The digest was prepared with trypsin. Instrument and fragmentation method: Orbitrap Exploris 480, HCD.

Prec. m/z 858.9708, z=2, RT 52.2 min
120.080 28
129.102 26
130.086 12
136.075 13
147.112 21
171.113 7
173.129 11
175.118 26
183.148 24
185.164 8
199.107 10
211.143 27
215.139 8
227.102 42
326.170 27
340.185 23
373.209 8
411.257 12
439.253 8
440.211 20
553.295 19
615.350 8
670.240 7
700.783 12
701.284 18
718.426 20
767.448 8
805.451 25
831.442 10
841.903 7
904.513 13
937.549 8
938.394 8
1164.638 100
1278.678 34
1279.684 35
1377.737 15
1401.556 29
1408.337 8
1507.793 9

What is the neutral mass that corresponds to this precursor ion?
Multiplying (m/z − 1.00728) by 2 gives a neutral mass of 1715.927 Da.

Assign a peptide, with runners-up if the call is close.
  LPEVNPYVSPSLFVR: 99%

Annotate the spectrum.
175.12 y1; 718.43 y6; 805.45 y7; 904.51 y8; 1164.64 y10; 1278.68 y11; 1377.74 y12; 211.14 b2; 340.19 b3; 439.25 b4; 553.30 b5; 183.15 a2; 411.26 a4; 199.11 internal PE-CO; 227.10 internal PE; 326.17 internal PEV; 440.21 internal PEVN; 120.08 immonium F; 136.08 immonium Y; 1279.68 y11 iso1

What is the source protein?
Red chlorophyll catabolite reductase, chloroplastic (RCCR, Q8LDU4), residues 201 to 215 (not unique: other genes encoding it, 2).

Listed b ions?
b2, b3, b4 and b5.